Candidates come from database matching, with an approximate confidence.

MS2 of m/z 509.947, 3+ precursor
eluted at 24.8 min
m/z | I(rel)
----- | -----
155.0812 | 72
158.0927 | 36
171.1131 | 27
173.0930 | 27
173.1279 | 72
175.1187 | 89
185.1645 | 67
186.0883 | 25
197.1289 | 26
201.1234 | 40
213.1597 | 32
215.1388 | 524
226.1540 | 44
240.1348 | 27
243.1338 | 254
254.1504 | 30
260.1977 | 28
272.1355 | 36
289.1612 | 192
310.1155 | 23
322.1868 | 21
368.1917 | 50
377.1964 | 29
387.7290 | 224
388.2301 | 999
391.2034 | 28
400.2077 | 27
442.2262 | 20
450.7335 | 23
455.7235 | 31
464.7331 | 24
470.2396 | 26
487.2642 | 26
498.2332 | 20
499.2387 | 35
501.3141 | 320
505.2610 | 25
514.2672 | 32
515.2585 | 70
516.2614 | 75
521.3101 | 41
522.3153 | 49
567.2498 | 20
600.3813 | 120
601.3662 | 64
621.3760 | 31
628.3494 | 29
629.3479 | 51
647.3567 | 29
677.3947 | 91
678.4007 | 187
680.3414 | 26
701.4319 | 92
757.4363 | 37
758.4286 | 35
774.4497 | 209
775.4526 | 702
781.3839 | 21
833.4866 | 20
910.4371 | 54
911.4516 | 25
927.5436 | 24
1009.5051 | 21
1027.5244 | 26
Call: EKHGDIFTVLVGGR, probability 99%
Formula: C68H110N20O20 | Cleavages seen: 8 of 13 | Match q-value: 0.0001 | Source protein: Prostacyclin synthase (Ptgis, O35074) | Protein positions: 60-73 | Species: Mus musculus | Measured neutral mass: 1526.819 Da | Order taken from the database: E1-D5
Peak identities:
y1	175.1187
y3	289.1612
y4	388.2301
y5	501.3141
y6	600.3813
y7	701.4319
b5	567.2498
b6	680.3414
b8 2+	464.7331
b9	1027.5244
b9 2+	514.2672
y1-NH3	158.0927
y3-NH3	272.1355
b2-H2O	240.1348
b3-H2O	377.1964
b8-H2O	910.4371
b8-H2O 2+	455.7235
b9-H2O	1009.5051
b9-H2O 2+	505.2610
internal-HGD	310.1155

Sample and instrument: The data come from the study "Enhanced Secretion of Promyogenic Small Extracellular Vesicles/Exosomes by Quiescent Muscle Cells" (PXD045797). Sample source (organism): Mus musculus. Conditions of this sample: strain: C2C12A2 myoblast subclone; material: small extracellular vesicles (exosomes) from culture supernatant; extract: ultracentrifugation exosome pellet, SDS-PAGE in-gel trypsin digest. The protease here was trypsin. Tandem mass spectra were obtained on Orbitrap Exploris 240 by means of HCD fragmentation.